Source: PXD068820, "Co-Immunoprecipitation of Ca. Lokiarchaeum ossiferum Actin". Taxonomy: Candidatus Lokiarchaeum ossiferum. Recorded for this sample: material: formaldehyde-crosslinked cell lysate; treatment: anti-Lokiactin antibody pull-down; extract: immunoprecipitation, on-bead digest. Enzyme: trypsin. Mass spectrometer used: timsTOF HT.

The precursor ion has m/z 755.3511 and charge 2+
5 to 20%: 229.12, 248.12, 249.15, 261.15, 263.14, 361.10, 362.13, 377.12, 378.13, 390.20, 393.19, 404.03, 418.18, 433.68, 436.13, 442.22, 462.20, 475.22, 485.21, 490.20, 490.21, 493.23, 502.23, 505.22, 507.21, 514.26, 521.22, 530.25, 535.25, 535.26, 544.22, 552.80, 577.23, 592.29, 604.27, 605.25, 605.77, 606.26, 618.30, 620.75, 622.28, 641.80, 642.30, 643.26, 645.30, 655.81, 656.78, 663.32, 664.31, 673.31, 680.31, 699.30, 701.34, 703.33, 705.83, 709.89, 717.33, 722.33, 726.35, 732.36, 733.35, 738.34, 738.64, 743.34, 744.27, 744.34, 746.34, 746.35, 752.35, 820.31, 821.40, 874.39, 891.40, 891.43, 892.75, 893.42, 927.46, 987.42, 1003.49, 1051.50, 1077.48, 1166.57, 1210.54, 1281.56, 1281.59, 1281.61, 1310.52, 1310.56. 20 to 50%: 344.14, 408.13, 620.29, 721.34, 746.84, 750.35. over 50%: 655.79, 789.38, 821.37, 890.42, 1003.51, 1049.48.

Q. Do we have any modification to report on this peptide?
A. None.

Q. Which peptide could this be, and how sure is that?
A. VEDYLTGNIDENK [0.99]

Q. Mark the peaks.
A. b2 at 229.12 | y2 at 261.15 | b3 at 344.14 | y3 at 390.20 | internal DYLT at 493.23 | y4 at 505.22 | b4 at 507.21 | internal EDYL at 521.22 | y5 at 618.30 | b5 at 620.29 | b6-H2O at 703.33 | y12++ at 705.83 | b6 at 721.34 | y6 at 732.36 | precursor-H2O++ at 746.35 | precursor-NH3++ at 746.84 | y7 at 789.38 | b8-H2O at 874.39 | y8 at 890.42 | y9 at 1003.51 | y10 at 1166.57 | y11 at 1281.59

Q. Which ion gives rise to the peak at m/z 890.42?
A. The ion at m/z 890.42 is y8, corresponding to the last 8 residues (TGNIDENK), charge 1+.

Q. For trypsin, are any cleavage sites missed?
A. There are none.

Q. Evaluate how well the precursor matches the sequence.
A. By calculation the m/z is 755.3570, which means an error of -7.8 ppm.